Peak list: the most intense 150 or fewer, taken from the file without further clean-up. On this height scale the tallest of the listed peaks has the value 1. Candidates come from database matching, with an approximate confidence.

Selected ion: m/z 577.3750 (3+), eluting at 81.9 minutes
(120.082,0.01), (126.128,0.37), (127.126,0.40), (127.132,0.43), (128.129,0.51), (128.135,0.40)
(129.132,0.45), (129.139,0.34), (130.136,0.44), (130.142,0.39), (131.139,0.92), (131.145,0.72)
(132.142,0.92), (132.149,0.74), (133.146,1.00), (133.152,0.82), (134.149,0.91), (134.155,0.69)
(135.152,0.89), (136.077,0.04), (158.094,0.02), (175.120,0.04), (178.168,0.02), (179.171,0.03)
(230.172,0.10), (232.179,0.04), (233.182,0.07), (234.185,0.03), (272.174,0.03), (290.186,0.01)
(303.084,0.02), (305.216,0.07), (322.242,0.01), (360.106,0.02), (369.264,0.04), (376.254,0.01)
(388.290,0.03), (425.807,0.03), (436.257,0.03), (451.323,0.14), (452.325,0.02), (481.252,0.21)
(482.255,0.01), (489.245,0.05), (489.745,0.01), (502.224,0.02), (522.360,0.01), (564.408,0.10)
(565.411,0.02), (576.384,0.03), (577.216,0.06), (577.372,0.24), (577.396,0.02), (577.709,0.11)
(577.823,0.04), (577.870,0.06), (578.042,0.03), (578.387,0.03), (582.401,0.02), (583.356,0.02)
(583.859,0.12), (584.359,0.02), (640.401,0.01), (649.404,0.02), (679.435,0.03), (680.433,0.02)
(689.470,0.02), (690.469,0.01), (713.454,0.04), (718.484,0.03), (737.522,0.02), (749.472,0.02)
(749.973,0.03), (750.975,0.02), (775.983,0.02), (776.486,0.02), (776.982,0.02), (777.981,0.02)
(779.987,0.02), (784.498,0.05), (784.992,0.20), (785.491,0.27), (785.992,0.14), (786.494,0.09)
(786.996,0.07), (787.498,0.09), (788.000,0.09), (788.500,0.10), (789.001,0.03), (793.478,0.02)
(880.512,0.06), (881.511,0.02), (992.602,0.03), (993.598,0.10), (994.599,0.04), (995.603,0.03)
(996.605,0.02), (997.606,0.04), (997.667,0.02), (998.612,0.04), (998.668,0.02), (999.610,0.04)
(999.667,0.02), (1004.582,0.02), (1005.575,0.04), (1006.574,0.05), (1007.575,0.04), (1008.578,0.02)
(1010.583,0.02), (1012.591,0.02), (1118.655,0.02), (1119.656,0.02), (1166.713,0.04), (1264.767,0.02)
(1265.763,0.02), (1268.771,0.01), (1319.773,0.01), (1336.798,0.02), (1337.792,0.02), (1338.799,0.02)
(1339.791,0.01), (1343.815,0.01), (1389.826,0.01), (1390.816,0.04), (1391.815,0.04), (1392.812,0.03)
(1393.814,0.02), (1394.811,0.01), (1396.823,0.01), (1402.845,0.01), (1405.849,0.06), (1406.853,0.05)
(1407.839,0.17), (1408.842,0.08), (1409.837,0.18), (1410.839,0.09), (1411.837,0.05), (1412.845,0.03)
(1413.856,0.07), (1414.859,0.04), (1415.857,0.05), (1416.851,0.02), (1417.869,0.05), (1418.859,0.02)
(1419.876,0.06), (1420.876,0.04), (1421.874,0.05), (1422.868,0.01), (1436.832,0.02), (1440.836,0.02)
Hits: {"(tmtpro)-K(tmtpro)LSNDLK(tmtpro)": "confident"}
PTMs: a TMTpro tag on the N-terminus, a TMTpro tag on K1 and a TMTpro tag on K7
Explained intensity: 74%
Species: Mus musculus
Precursor neutral mass: 1729.103 Da
Stretches of unproven order: none
Explained peaks:
- 133.146: reporter ion
- 132.142: reporter ion
- 131.139: reporter ion
- 134.149: reporter ion
- 135.152: reporter ion
- 133.152: reporter ion
- 132.149: reporter ion
- 131.145: reporter ion
- 134.155: reporter ion
- 128.129: reporter ion
- 129.132: reporter ion
- 130.136: reporter ion
- 127.132: reporter ion
- 128.135: reporter ion
- 127.126: reporter ion
- 130.142: reporter ion
- 126.128: reporter ion
- 129.139: reporter ion
- 577.372: parent+++
- 451.323: y1
- 583.859: b5++
- 577.709: parent+++ isotope
- 564.408: y2
- 993.598: y6
- 305.216: whole tag
- 880.512: y5
- 994.599: y6 isotope
- 1166.713: b5
- 369.264: b1++
- 679.435: y3
- 425.807: b2++
- 578.042: parent+++ 2nd isotope
- 995.603: y6 2nd isotope
- 996.605: y6 3rd isotope
- 584.359: b5++ isotope
- 793.478: y4
- 565.411: y2 isotope
- 452.325: y1 isotope
- 881.511: y5 isotope
- 737.522: b1
- 680.433: y3 isotope
- 640.401: b6++

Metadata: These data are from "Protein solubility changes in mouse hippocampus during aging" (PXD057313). This sample is of Mus musculus origin. The proteins had been digested by trypsin. Mass spectrometer Orbitrap Exploris 480, fragmentation HCD.